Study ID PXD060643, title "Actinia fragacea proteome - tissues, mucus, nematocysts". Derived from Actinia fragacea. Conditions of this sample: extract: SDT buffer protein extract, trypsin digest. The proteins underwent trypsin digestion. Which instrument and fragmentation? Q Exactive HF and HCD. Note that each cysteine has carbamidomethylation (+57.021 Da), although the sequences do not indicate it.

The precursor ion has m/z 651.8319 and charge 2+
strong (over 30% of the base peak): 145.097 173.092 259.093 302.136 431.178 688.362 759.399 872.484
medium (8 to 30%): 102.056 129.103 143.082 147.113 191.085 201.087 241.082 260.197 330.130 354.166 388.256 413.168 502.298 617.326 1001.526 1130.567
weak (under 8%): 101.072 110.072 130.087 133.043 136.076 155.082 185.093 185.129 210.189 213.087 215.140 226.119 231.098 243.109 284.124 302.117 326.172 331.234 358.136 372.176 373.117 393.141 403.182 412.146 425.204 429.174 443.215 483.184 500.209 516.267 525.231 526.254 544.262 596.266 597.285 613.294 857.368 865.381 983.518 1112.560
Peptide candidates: {"TAEEIAADNGALK": "99%"}
Calculated monoisotopic mass: 1301.6463 Da; Intensity explained: 85%; Bonds covered: 11 of 12; Protein: Endothelin-converting enzyme 1-like (LOC116293648, A0A6P8HMP4); Precursor neutral mass: 1301.649 Da; Order taken from the database: T1-A2
Fragment assignments:
102.056: immonium E
129.103: y1-H2O
130.087: y1-NH3
143.082: int(AA)
145.097: a2
147.113: y1
155.082: b2-H2O
173.092: b2
185.129: int(IA)
201.087: int(AE)
231.098: int(EE-CO)
241.082: int(EE-H2O)
243.109: int(NGA)
259.093: int(EE)
260.197: y2
284.124: b3-H2O
302.136: b3
330.130: int(AEE)
331.234: y3
354.166: int(EEI-H2O)
358.136: int(ADNG)
372.176: int(EEI)
388.256: y4
403.182: a4
413.168: b4-H2O
431.178: b4
443.215: int(AEEI)
502.298: y5
516.267: a5
526.254: b5-H2O
544.262: b5
597.285: b6-H2O
617.326: y6
688.362: y7
759.399: y8
872.484: y9
983.518: y10-H2O
1001.526: y10
1112.560: y11-H2O
1130.567: y11